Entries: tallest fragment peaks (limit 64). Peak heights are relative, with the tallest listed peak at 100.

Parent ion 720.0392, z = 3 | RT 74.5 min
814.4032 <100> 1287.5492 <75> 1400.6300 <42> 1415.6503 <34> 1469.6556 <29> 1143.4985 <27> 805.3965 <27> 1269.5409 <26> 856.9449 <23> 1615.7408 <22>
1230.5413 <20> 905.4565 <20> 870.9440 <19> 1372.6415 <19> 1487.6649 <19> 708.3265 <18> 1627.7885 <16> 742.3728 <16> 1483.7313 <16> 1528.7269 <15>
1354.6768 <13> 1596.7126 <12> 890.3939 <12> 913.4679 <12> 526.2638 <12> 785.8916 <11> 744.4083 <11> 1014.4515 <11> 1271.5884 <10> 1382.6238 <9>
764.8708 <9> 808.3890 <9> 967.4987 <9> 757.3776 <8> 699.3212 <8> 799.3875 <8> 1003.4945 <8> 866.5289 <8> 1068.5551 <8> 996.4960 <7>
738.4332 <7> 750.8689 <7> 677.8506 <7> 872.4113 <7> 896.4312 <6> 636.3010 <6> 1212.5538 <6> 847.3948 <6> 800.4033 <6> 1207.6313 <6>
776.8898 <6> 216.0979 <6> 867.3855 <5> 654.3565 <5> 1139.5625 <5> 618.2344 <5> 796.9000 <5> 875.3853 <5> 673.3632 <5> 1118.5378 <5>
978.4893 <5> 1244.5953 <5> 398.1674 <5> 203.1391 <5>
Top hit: IVKPNGEKPDEFESGISQAL
Reliability: highly likely
Other contenders: none
Modified residues: none | Chemical formula: C95H152N24O33 | Calculated mass: 2157.0954 Da | Precursor error: +0.2 ppm | Bond coverage: 7 of 19 | Protein: Small ribosomal subunit protein eS7 (Rps7, P62082) | Protein positions: 8-27 | Protein's organism: Mus musculus | Neutral mass: 2157.096 Da | Cleavage: one end was not made by the enzyme
Labelled peaks: 203.1391 = y2, 398.1674 = int. PNGE, 526.2638 = int. PNGEK, 677.8506 = b12++, 742.3728 = b13++, 776.8898 = b14-H2O++, 785.8916 = b14++, 805.3965 = b15-H2O++, 814.4032 = b15++, 870.9440 = b16++, 905.4565 = b17-H2O++, 978.4893 = b18++, 1207.6313 = b11, 1483.7313 = b13, 1627.7885 = b15

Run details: The sample was prepared from Mus musculus. Conditions of this sample: strain: CBB6F1; material: mandible (dentary); genotype: wild type; treatment: post-mortem at 21 °C; time: 24 h post-mortem. Cleaved with trypsin. Spectra from Q Exactive.